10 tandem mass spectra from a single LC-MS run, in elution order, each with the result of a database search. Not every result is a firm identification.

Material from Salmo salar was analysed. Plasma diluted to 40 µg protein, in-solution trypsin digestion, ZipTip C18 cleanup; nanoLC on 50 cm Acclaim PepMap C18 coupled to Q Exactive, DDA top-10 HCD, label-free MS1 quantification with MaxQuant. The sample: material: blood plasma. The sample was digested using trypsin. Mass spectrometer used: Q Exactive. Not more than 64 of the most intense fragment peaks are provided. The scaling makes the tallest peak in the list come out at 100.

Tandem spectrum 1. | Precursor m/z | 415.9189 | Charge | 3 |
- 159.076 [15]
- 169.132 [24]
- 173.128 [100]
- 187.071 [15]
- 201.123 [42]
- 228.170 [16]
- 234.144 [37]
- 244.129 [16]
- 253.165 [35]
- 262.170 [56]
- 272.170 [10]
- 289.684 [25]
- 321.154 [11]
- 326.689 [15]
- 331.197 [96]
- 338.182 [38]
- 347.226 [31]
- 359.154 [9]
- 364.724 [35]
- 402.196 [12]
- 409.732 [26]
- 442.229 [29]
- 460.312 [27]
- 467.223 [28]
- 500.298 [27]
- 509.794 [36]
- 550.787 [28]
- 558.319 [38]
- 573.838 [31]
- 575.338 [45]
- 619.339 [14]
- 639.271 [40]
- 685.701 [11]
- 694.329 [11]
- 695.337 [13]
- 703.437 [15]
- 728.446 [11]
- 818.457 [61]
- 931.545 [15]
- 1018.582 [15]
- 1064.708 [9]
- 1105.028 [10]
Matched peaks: y3 347.226; y4 460.312; y5 575.338; y6 703.437; y7 818.457; y7++ 409.732; y8 931.545; y9 1018.582; y9++ 509.794; y10++ 573.838; b2 228.170; y5-NH3 558.319; internal DKD 359.154
Putative peptide: VKSIDKDLTVK
Chance of being right: 99%
Backbone bonds with an ion: 8 of 10

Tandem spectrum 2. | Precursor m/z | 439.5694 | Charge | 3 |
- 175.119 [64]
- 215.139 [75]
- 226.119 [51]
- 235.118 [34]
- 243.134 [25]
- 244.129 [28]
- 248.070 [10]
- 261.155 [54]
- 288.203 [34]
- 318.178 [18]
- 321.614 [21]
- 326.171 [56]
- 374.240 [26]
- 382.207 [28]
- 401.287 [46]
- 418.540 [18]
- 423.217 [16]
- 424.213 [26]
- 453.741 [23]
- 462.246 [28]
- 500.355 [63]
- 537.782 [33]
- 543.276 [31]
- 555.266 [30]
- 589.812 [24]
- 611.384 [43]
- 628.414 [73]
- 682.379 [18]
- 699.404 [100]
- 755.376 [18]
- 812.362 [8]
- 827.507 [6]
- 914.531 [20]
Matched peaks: y2 261.155; y3 374.240; y6 699.404; y8 914.531; y9++ 537.782; b2 243.134; y2-NH3 244.129; y6-NH3 682.379; a2 215.139; internal PEV 326.171
Putative peptide: IEC[+57.0215]SKPEVLNK
Chance of being right: 99%
Backbone bonds with an ion: 5 of 10 | Taxon: Salmo salar

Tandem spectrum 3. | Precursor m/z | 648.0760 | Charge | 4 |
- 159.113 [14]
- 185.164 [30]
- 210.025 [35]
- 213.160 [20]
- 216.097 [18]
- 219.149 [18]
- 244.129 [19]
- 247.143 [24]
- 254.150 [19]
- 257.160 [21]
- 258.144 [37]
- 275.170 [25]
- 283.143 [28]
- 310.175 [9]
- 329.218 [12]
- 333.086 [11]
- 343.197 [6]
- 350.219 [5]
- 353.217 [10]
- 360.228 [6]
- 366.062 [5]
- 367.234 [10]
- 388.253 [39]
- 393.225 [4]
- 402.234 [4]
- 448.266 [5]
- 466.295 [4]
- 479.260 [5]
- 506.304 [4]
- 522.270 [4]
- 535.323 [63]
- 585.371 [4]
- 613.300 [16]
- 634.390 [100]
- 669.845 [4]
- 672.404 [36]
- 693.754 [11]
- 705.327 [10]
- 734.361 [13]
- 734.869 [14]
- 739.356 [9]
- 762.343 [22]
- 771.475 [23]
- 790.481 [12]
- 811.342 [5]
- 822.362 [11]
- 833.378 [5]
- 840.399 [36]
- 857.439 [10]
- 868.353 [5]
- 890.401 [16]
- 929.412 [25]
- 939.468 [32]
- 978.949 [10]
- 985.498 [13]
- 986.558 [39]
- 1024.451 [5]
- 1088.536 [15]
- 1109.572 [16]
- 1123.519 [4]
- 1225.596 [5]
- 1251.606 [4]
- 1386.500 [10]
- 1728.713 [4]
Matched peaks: y2 275.170; y3 388.253; y4 535.323; y5 634.390; y6++ 367.234; y7 790.481; y11 1251.606; b3 329.218; b6 705.327; b7 762.343; b8 833.378; b9 890.401; b11 1088.536; b12 1225.596; b12++ 613.300; b13++ 669.845; b14++ 734.361; y2-H2O 257.160; y2-NH3 258.144; internal C[+57.0215]DG 333.086; internal VHL 350.219; internal VFL 360.228; internal GVVH 393.225; internal VHLE 479.260; b14++ isotope 734.869
Putative peptide: KVTTC[+57.0215]DGAGVVHLEC[+57.0215]GDGVVFLQK
Chance of being right: 99%
Backbone bonds with an ion: 15 of 23 | Taxon: Salmo salar

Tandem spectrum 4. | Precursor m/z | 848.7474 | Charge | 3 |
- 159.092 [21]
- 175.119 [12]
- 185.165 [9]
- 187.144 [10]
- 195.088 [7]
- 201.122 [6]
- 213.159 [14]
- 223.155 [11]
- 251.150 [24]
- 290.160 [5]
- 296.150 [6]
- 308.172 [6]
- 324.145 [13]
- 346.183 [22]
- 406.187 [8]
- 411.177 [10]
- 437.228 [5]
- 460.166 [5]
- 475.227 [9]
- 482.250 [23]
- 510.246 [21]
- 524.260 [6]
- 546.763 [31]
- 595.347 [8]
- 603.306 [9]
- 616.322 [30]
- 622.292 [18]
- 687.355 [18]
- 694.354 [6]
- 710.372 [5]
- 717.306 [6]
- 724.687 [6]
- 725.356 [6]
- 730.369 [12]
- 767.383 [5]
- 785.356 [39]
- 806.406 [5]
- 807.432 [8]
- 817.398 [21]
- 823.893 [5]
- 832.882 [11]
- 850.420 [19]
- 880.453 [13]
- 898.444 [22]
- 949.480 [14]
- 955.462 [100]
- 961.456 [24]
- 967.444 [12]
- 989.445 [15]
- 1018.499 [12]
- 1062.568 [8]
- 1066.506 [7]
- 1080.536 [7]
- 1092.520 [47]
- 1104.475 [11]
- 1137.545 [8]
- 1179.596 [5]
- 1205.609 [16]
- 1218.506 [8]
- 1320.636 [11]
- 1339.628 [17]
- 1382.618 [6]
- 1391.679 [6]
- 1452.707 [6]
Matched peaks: y1 175.119; y3 346.183; y4 475.227; y5 622.292; y6 785.356; y7 898.444; y8 955.462; y9 1092.520; y9++ 546.763; y10 1205.609; y10++ 603.306; y11 1320.636; y12 1391.679; y15++ 832.882; y18++ 961.456; y20+++ 724.687; b4 510.246; b6 710.372; b7 767.383; b8 880.453; b13 1339.628; b14 1452.707; b16++ 823.893; a4 482.250; internal HG 195.088; internal LS 201.122; internal HL-CO 223.155; internal HL 251.150; internal WH-CO 296.150; internal IHG 308.172; internal WH 324.145; internal SWH 411.177; internal WHL 437.228; internal SWHL 524.260; imm W 159.092
Putative peptide: VSWHLSGLGSEADIHGLYFEGNR
Chance of being right: 99%
Backbone bonds with an ion: 17 of 22 | Taxon: Salmo salar

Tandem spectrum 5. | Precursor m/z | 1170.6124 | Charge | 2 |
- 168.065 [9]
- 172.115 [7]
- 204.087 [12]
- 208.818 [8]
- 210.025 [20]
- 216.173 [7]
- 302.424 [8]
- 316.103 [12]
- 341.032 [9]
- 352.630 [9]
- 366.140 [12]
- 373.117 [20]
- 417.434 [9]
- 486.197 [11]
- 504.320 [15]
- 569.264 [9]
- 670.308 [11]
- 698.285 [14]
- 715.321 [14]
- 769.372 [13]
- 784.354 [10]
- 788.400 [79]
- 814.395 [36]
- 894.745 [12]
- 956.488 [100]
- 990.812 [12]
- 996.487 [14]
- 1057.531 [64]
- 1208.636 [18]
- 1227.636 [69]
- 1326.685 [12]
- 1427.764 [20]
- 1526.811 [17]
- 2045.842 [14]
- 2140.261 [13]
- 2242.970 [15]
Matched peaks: y7 788.400; y9 956.488; y10 1057.531; y12 1227.636; y13 1326.685; y14 1427.764; y15 1526.811; b7 715.321; b8 814.395; b7-NH3 698.285; b10-H2O 996.487; internal PDC[+57.0215] 373.117; internal PDC[+57.0215]I 486.197
Putative peptide: VLDSADNVVTVGITPAPDC[+57.0215]IVGK
Chance of being right: 90%
Backbone bonds with an ion: 8 of 22 | Taxon: Salmo salar

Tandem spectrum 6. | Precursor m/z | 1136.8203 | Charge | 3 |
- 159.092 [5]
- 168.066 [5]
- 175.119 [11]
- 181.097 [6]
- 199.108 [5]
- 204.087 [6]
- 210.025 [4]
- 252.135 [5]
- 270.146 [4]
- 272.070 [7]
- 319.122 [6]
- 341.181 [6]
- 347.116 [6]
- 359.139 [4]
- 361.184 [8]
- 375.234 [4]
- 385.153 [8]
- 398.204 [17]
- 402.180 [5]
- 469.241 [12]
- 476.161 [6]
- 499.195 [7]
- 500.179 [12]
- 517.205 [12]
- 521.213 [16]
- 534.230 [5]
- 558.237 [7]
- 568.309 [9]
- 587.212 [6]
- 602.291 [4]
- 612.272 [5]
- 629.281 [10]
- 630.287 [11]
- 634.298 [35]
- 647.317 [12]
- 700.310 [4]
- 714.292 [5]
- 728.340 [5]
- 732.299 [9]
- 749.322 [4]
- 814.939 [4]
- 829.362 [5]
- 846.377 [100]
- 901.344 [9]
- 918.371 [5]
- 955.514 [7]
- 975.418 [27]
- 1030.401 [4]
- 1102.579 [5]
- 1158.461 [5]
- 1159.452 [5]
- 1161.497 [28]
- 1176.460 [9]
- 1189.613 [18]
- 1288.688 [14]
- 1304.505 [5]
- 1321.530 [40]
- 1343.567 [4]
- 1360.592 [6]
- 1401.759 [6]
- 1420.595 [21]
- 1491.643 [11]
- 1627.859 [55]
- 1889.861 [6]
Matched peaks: y1 175.119; y3 361.184; y3++ 181.097; y4 521.213; y5 634.298; y6 749.322; y7 846.377; y8 975.418; y9 1161.497; y10 1321.530; y11 1420.595; y12 1491.643; b3 402.180; b4 517.205; b6 732.299; b7 918.371; b9 1176.460; b11 1360.592; y10-NH3 1304.505; b2-NH3 272.070; b3-NH3 385.153; b4-H2O 499.195; b4-NH3 500.179; b5-NH3 587.212; b6-H2O 714.292; b7-NH3 901.344; b8-NH3 1030.401; b9-H2O 1158.461; b11-NH3 1343.567; internal PT 199.108; internal PTA-H2O 252.135; internal PTA 270.146; internal C[+57.0215]W-CO 319.122; internal C[+57.0215]W 347.116; internal C[+57.0215]PT 359.139; internal PTAQ 398.204; internal PTAQA 469.241; internal C[+57.0215]WE 476.161; internal PTAQAV 568.309; imm W 159.092
Putative peptide: QC[+57.0215]LDSQWEELAC[+57.0215]PTAQAVC[+57.0215]WEPDIC[+57.0215]GER
Chance of being right: 99%
Backbone bonds with an ion: 17 of 27 | Taxon: Salmo salar
Likely interfering peptide: SGQFNLPEIVSFGTWHVVTR [z=2] - y3 375.234; b5 534.230; b6 647.317; y8 955.514; y9 1102.579; y10 1189.613; y12 1401.759; y14 1627.859

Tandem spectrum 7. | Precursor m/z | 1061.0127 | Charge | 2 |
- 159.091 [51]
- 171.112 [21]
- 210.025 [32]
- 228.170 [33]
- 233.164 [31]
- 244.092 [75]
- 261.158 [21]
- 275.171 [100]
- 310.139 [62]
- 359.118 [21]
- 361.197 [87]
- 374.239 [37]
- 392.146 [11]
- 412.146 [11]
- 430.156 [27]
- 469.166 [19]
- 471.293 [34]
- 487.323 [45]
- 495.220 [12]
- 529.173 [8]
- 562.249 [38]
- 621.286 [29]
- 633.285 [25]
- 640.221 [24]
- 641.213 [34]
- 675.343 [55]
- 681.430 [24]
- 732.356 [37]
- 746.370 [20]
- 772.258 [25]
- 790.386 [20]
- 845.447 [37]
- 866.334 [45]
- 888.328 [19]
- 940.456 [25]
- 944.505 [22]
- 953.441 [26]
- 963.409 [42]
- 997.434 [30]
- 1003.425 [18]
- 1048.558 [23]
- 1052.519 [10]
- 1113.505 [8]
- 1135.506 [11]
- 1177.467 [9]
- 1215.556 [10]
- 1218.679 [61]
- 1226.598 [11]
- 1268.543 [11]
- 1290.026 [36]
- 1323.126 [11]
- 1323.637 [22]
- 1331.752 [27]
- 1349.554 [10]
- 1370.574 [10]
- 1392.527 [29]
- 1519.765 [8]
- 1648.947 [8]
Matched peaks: y2 275.171; y3 374.239; y4 487.323; y9 1048.558; y11 1218.679; y12 1331.752; b3 244.092; b5 430.156; b5-H2O 412.146; b6-H2O 469.166; b8-H2O 641.213; b9-H2O 772.258; internal GDAD 359.118; internal DEF 392.146
Putative peptide: AGDADGDGMIGIDEFAVLVKQ
Chance of being right: 90%
Backbone bonds with an ion: 8 of 20

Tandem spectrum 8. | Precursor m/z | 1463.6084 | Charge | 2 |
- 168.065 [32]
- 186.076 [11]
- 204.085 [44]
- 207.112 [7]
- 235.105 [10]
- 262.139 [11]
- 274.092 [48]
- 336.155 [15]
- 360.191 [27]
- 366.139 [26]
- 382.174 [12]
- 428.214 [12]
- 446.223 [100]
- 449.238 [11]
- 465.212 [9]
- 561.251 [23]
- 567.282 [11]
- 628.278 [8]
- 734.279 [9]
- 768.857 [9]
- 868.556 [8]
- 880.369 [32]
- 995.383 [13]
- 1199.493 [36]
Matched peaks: y2 262.139; y4 446.223; y5 561.251; y8 880.369; y9 995.383; y11 1199.493; b4 449.238; y4-H2O 428.214; b3-H2O 360.191; internal YA-CO 207.112; internal YA 235.105; internal TYA 336.155; internal YAF 382.174
Putative peptide: LTYAFYYGGDAGDAFDGFDFGDDPSDK
Chance of being right: 90%
Backbone bonds with an ion: 7 of 26 | Taxon: Salmo salar

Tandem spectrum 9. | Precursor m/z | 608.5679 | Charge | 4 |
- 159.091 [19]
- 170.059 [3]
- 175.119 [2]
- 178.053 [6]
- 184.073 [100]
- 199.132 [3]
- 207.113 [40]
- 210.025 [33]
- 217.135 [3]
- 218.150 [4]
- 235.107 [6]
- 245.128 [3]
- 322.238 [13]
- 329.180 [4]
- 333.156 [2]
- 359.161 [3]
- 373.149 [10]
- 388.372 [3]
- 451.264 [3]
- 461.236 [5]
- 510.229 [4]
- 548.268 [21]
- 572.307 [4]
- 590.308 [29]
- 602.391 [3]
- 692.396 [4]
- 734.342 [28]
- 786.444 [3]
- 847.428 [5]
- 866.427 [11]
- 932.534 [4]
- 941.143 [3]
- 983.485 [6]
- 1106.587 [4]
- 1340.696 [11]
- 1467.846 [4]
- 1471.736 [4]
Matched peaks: y2 218.150; y4 461.236; y5 548.268; y6 734.342; y7 847.428; b2 235.107; b9 983.485; b12 1340.696; b13 1471.736; y3-NH3 329.180; y6-NH3++ 359.161; a2 207.113; imm W 159.091
Putative peptide: SFSSFSALRPFLMILWSDQAK
Chance of being right: 90%
Backbone bonds with an ion: 9 of 20 | Taxon: Salmo salar

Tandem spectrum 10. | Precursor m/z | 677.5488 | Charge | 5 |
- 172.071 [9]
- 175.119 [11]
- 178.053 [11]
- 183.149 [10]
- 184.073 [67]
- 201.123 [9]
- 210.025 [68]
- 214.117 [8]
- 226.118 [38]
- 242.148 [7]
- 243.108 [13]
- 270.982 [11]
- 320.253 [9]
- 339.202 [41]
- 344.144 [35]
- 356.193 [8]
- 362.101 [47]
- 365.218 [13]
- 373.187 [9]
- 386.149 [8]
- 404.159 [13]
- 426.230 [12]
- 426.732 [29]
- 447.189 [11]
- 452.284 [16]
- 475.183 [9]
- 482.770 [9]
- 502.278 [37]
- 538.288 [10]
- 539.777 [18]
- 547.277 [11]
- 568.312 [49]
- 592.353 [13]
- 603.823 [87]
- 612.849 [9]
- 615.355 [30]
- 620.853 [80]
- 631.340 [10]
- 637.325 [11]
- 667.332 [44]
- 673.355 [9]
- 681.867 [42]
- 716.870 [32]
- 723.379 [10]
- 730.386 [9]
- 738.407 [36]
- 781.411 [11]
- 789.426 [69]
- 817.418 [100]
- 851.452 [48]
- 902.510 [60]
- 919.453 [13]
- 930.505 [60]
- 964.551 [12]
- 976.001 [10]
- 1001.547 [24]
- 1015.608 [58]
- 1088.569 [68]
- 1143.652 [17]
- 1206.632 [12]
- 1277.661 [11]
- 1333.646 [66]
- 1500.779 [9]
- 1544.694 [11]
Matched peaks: y3 365.218; y4 502.278; y5 615.355; y6 730.386; y7 817.418; y8 930.505; b6 592.353; b9 851.452; b9++ 426.230; b10 964.551; b10++ 482.770; b12++ 568.312; b13 1206.632; b13++ 603.823; b15++ 681.867; b16++ 738.407; b15-NH3++ 673.355; internal GGV 214.117; internal GAI 242.148; internal GNA 243.108; internal DDL 344.144; internal AIGN 356.193; internal MDD 362.101; internal IMGA 373.187; internal LMDD 475.183
Putative peptide: KHGGVIMGAIGNAVGLMDDLVGGM[+15.9949]SGLSDLHAFK
Chance of being right: 60%
Close rivals: KHGGVIMGAIGNAVGLM[+15.9949]DDLVGGMSGLSDLHAFK - 25%
The doubt is over which residue is modified.
Taxon: Salmo salar
Likely interfering peptide: IPQLIAEIMGLR [z=2] - y1 175.119; b3 339.202; b4 452.284; y7 789.426; y8 902.510; y10 1143.652